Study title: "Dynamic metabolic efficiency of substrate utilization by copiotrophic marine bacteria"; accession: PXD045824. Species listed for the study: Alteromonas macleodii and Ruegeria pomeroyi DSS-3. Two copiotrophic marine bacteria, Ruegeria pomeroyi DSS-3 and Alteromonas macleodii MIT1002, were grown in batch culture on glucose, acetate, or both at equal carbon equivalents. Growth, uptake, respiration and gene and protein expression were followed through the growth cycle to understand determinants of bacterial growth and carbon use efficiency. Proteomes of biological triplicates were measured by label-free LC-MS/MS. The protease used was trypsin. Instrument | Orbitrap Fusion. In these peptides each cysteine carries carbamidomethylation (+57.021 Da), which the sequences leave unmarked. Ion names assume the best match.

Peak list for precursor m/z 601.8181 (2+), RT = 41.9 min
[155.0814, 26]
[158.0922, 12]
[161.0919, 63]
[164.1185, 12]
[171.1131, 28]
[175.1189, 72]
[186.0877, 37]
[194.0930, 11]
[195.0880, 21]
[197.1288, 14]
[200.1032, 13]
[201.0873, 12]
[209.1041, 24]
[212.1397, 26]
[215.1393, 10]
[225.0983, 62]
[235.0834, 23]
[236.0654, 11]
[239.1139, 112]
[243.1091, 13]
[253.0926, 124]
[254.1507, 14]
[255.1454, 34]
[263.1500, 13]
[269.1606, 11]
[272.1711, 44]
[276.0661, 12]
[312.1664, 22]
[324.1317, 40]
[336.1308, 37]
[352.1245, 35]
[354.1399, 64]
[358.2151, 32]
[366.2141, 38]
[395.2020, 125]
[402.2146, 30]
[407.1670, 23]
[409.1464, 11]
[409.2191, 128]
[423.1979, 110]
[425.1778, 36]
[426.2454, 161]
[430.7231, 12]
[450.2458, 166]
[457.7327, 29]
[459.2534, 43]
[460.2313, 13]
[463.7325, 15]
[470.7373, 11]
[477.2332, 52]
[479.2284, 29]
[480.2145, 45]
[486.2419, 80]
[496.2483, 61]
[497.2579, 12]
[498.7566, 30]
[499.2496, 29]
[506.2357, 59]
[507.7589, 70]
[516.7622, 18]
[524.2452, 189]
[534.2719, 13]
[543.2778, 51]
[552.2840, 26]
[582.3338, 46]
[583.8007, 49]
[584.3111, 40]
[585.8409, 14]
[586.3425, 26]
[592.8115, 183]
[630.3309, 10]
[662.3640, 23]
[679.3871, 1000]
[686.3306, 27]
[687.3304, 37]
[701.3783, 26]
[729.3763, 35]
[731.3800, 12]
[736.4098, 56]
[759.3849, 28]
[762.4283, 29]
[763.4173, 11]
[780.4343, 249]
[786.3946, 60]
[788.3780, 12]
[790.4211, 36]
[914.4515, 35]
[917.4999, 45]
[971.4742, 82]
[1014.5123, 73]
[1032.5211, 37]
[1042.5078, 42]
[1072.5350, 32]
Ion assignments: 175.1189: y1+ +R; 272.1711: y2+ +P; 426.2454: y4+ +PG; 582.3338: y6+ +GV; 679.3871: y7+ +P; 780.4343: y8+ +T; 917.4999: y9+ +H; 459.2534: y9++; 1032.5211: y10+ +D; 516.7622: y10++; 552.2840: y11++ +A; 171.1131: b2+ +VA; 423.1979: b4+ +DH; 524.2452: b5+ +T; 158.0922: y1-NH3+; 255.1454: y2-NH3+; 312.1664: y3-NH3+; 409.2191: y4-NH3+; 662.3640: y7-NH3+; 762.4283: y8-H2O+; 450.2458: y9-H2O++; 1014.5123: y10-H2O+; 507.7589: y10-H2O++; 543.2778: y11-H2O++; 506.2357: b5-H2O+; 395.2020: a4+; 496.2483: a5+; 592.8115: precursor-H2O++; 155.0814: PG internal; 197.1288: VP internal; 225.0983: DH-CO internal; 239.1139: HT internal; 253.0926: DH internal; 254.1507: PGV internal; 324.1317: ADH internal; 336.1308: DHT-H2O internal; 354.1399: DHT internal; 425.1778: ADHT internal
Match: VADHTPGVPGPR (prob. 0.99)
Formula: C52H83N17O16
Calculated monoisotopic mass: 1201.6204 Da
Error: +1.1 ppm
Cleavages seen: 9 of 11
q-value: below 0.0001
Protein: Sarcosine oxidase, alpha subunit family (SPO2345, Q5LQY7)
Organism: Ruegeria pomeroyi